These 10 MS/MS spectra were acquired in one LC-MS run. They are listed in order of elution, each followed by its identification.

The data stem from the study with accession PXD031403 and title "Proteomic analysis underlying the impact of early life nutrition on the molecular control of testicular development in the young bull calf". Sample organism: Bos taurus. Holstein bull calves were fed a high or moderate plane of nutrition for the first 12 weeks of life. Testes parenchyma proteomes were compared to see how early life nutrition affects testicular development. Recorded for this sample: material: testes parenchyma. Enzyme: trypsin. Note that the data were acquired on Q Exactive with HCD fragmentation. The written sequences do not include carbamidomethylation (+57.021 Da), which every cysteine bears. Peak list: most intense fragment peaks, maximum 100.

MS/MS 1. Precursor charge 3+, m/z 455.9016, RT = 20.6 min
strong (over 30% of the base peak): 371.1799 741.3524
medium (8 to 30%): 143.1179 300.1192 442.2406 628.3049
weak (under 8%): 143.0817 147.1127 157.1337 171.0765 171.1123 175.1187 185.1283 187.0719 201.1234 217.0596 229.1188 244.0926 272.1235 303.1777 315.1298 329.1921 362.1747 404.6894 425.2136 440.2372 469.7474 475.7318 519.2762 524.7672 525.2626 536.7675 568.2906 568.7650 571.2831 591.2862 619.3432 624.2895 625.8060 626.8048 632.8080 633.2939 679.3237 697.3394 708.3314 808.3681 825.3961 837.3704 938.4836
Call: IADQIQEQHQR (90%)
Molecular formula: C56H92N20O20; Calculated monoisotopic mass: 1364.6797 Da
Ion assignments: 157.1337 [a2] | 175.1187 [y1] | 185.1283 [b2] | 303.1777 [y2] | 404.6894 [y6-NH3^2] | 440.2372 [y3] | 469.7474 [y7^2] | 524.7672 [y8-H2O^2] | 525.2626 [y8-NH3^2] | 568.2906 [y4] | 591.2862 [y9^2] | 626.8048 [y10^2] | 679.3237 [y5-H2O] | 697.3394 [y5] | 808.3681 [y6-NH3] | 825.3961 [y6] | 938.4836 [y7]

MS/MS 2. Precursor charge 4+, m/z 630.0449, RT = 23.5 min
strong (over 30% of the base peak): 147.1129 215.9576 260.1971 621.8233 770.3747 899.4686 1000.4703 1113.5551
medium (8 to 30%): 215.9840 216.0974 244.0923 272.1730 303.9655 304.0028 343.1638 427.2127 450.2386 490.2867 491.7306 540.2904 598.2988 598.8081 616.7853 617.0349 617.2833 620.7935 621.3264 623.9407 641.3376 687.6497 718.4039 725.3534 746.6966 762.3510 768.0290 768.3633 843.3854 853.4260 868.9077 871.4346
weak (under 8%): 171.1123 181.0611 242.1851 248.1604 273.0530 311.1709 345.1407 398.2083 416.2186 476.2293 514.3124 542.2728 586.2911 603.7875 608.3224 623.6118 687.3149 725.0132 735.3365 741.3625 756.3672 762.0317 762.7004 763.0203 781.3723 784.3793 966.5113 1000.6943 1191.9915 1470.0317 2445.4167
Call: SQEIDNHQHEM(ox)SVLQNAHQQK (90%)
Molecular formula: C102H161N35O38S; Calculated monoisotopic mass: 2516.1462 Da
Ion assignments: 147.1129 [y1] | 216.0974 [b2] | 345.1407 [b3] | 427.2127 [y7^2] | 540.2904 [y4] | 687.3149 [y17^3] | 725.0132 [y18^3] | 768.0290 [y19^3] | 768.3633 [y19^3 isotope] | 853.4260 [y7] | 966.5113 [y8]

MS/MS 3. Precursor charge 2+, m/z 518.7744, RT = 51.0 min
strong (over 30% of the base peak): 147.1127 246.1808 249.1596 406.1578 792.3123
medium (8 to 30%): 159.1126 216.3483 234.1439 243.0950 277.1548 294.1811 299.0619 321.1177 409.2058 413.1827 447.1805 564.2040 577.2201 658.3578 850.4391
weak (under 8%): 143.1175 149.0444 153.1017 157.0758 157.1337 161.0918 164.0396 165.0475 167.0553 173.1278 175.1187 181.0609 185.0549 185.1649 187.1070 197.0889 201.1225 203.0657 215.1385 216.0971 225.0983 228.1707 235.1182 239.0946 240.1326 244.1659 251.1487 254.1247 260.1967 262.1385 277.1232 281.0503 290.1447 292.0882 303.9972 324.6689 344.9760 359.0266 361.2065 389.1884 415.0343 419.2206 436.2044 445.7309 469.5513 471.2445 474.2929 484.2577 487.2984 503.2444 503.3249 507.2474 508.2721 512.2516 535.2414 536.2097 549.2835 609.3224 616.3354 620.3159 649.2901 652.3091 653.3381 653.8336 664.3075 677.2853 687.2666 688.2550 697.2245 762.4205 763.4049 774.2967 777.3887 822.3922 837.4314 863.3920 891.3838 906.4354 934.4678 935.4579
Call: SVSFEQAIR (90%)
Molecular formula: C45H73N13O15; Calculated monoisotopic mass: 1035.5349 Da
Ion assignments: 159.1126 [a2] | 175.1187 [y1] | 187.1070 [b2] | 487.2984 [y4] | 616.3354 [y5] | 763.4049 [y6] | 850.4391 [y7]

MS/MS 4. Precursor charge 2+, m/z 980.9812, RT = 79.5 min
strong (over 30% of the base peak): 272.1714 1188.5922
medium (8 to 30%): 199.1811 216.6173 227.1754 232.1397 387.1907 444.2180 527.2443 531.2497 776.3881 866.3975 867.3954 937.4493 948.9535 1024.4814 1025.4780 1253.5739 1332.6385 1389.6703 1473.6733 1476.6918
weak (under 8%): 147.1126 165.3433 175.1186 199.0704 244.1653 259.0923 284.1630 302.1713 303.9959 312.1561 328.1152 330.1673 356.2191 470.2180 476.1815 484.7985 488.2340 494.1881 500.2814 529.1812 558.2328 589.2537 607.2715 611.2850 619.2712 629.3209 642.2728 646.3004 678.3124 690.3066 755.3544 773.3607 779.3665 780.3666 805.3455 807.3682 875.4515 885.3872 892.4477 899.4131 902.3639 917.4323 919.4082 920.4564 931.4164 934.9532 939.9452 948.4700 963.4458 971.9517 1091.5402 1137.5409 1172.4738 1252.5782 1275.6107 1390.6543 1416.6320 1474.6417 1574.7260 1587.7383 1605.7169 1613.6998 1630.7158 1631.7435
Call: LLEESGGSPSEVFEIDPR (99%)
Molecular formula: C85H133N21O32; Calculated monoisotopic mass: 1959.9426 Da
Ion assignments: 175.1186 [y1] | 199.1811 [a2] | 227.1754 [b2] | 272.1714 [y2] | 356.2191 [b3] | 500.2814 [y4] | 629.3209 [b6] | 755.3544 [b8-H2O] | 773.3607 [b8] | 776.3881 [y6] | 875.4515 [y7] | 1091.5402 [y9] | 1188.5922 [y10] | 1275.6107 [y11] | 1332.6385 [b13] | 1389.6703 [y13] | 1476.6918 [y14] | 1587.7383 [y15-H2O] | 1605.7169 [y15]

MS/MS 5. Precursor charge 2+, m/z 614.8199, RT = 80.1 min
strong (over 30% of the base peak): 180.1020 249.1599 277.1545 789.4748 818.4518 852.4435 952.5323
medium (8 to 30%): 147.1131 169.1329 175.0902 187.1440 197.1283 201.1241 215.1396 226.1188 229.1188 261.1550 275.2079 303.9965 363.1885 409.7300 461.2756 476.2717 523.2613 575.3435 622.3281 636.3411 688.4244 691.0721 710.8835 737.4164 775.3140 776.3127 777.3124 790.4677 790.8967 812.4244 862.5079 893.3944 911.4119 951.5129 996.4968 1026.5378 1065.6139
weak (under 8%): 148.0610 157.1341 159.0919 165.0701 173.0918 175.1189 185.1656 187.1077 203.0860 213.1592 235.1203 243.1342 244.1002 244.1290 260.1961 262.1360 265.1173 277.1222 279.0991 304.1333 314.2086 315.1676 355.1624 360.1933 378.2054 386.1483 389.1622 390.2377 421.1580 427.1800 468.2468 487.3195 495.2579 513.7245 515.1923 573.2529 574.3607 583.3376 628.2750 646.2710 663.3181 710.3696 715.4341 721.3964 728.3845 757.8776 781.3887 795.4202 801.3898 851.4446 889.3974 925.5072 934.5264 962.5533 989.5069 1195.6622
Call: AMTLM(ox)EYLIK (90%)
Molecular formula: C55H93N11O16S2; Calculated monoisotopic mass: 1227.6243 Da
Ion assignments: 147.1131 [y1] | 175.0902 [a2] | 203.0860 [b2] | 260.1961 [y2] | 304.1333 [b3] | 812.4244 [y6] | 925.5072 [y7] | 962.5533 [y8-CH4SO]
Probable second peptide in the scan: LM(ox)CPQEIVDYIADKK [z=3] - 275.2079 [y2] | 390.2377 [y3] | 421.1580 [b3] | 461.2756 [y4] | 574.3607 [y5] | 646.2710 [b5] | 737.4164 [y6] | 775.3140 [b6] | 852.4435 [y7] | 951.5129 [y8]

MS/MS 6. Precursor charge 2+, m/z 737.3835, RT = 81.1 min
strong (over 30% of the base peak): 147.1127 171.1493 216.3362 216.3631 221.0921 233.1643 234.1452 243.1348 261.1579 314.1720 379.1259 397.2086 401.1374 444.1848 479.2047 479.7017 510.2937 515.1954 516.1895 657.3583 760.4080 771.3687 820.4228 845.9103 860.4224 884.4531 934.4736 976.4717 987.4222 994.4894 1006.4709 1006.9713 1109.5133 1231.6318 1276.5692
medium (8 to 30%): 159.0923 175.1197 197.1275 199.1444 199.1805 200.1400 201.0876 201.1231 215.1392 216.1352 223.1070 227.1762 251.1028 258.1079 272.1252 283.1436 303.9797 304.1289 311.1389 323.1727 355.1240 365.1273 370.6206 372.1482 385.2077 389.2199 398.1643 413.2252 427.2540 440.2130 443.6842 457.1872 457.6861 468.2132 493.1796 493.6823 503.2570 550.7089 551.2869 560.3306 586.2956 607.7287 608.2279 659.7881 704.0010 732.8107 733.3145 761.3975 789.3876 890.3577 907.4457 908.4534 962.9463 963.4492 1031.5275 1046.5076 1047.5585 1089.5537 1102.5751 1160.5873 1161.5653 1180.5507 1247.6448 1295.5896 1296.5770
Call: IEAAIWNEIEASK (99%)
Molecular formula: C66H104N16O22; Calculated monoisotopic mass: 1472.7511 Da
Ion assignments: 147.1127 [y1] | 159.0923 [immonium W] | 215.1392 [a2] | 216.1352 [y2-H2O] | 234.1452 [y2] | 243.1348 [b2] | 314.1720 [b3] | 385.2077 [b4] | 976.4717 [y8] | 1089.5537 [y9] | 1160.5873 [y10] | 1231.6318 [y11]

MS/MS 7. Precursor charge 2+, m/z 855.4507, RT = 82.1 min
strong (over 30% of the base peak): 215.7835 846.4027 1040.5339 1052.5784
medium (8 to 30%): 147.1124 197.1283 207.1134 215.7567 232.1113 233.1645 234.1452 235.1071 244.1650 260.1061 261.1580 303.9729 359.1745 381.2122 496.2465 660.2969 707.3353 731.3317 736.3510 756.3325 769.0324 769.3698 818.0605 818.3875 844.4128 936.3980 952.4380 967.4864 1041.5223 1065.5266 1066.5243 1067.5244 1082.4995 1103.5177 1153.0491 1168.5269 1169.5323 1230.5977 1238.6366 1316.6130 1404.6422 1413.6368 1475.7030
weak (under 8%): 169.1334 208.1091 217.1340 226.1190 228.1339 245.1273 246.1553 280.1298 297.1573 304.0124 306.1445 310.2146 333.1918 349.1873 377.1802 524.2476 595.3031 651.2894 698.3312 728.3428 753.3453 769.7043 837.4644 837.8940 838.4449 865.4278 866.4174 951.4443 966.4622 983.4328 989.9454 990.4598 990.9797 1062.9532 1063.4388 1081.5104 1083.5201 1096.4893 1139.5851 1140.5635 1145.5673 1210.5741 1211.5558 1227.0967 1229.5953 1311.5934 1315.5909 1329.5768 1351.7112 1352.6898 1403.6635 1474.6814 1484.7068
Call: CVVLGEPPPTVVWEK (90%)
Molecular formula: C79H124N18O22S; Calculated monoisotopic mass: 1708.8858 Da
Ion assignments: 147.1124 [y1] | 232.1113 [a2] | 260.1061 [b2] | 359.1745 [b3] | 1052.5784 [y9] | 1238.6366 [y11] | 1351.7112 [y12]
Probable second peptide in the scan: FNDEHIPESPYVVPVIAPSDDAR [z=3] - 246.1553 [y2] | 660.2969 [y6] | 731.3317 [y7] | 756.3325 [b6] | 844.4128 [y8] | 1040.5339 [y10] | 1329.5768 [b11]

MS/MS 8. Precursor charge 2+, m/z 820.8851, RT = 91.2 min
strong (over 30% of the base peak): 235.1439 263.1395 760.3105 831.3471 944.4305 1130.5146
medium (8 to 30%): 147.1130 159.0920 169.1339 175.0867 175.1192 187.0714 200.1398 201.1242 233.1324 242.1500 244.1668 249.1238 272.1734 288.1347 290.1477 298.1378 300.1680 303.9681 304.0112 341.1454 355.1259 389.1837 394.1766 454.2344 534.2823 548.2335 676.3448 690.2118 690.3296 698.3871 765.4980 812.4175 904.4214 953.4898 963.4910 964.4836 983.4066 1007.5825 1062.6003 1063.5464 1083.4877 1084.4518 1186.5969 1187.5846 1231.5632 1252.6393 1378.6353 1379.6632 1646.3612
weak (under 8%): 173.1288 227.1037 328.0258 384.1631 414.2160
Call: VYFTWLAPDEEDR (99%)
Molecular formula: C76H105N17O24; Calculated monoisotopic mass: 1639.7518 Da
Ion assignments: 159.0920 [immonium W] | 175.1192 [y1] | 235.1439 [a2] | 249.1238 [internal FT] | 263.1395 [b2] | 288.1347 [internal TW] | 290.1477 [y2] | 548.2335 [y4] | 760.3105 [y6] | 831.3471 [y7] | 944.4305 [y8] | 1130.5146 [y9] | 1231.5632 [y10] | 1378.6353 [y11]

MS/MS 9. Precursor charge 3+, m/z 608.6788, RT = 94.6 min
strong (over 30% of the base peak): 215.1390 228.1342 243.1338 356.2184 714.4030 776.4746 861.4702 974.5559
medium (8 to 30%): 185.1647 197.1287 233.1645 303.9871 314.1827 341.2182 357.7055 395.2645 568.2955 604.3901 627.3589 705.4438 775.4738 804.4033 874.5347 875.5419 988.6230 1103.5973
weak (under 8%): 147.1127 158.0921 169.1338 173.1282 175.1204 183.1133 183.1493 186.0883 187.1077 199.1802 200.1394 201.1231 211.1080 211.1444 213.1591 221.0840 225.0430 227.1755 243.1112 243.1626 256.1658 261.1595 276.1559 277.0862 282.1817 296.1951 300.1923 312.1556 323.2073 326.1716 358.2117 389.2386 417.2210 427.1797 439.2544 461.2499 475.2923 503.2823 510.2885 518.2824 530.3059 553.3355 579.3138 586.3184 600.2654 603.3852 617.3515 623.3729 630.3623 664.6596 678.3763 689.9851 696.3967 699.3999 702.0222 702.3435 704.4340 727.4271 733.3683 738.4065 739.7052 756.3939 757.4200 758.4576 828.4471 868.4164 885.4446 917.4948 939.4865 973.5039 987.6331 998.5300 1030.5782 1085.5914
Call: AAILTTVGVLEEPLGNAR (90%)
Molecular formula: C80H138N22O26; Calculated monoisotopic mass: 1823.0153 Da
Ion assignments: 158.0921 [y1-NH3] | 175.1204 [y1] | 256.1658 [b3] | 314.1827 [y6^2] | 417.2210 [y4] | 530.3059 [y5] | 553.3355 [b6-H2O] | 627.3589 [y6] | 756.3939 [y7] | 868.4164 [y8-NH3] | 885.4446 [y8] | 998.5300 [y9]
Probable second peptide in the scan: LELFPVELEK [z=2] - 147.1127 [y1] | 243.1338 [b2] | 276.1559 [y2] | 356.2184 [b3] | 389.2386 [y3] | 518.2824 [y4] | 617.3515 [y5] | 714.4030 [y6] | 828.4471 [b7] | 861.4702 [y7] | 974.5559 [y8] | 1103.5973 [y9]

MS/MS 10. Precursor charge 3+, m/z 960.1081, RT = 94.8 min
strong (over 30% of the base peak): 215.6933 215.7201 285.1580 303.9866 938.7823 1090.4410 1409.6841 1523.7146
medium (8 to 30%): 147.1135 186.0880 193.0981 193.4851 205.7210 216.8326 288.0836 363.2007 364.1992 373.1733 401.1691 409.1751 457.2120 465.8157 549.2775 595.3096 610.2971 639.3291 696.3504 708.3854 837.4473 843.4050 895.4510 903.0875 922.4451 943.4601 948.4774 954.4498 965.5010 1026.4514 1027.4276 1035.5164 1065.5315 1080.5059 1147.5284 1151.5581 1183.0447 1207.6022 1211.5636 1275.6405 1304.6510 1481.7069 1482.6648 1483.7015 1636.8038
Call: DGDLIATKEEFTAFLHPEEYDYM(ox)K (90%)
Molecular formula: C130H188N28O44S; Calculated monoisotopic mass: 2877.3055 Da
Ion assignments: 147.1135 [y1] | 288.0836 [b3] | 373.1733 [a4] | 401.1691 [b4] | 457.2120 [y3] | 610.2971 [b11^2] | 696.3504 [b13^2] | 938.7823 [precursor-CH4SO^3] | 954.4498 [precursor-NH3^3] | 1026.4514 [y8-CH4SO] | 1090.4410 [y8] | 1147.5284 [y18^2] | 1183.0447 [y19^2] | 1211.5636 [b21^2]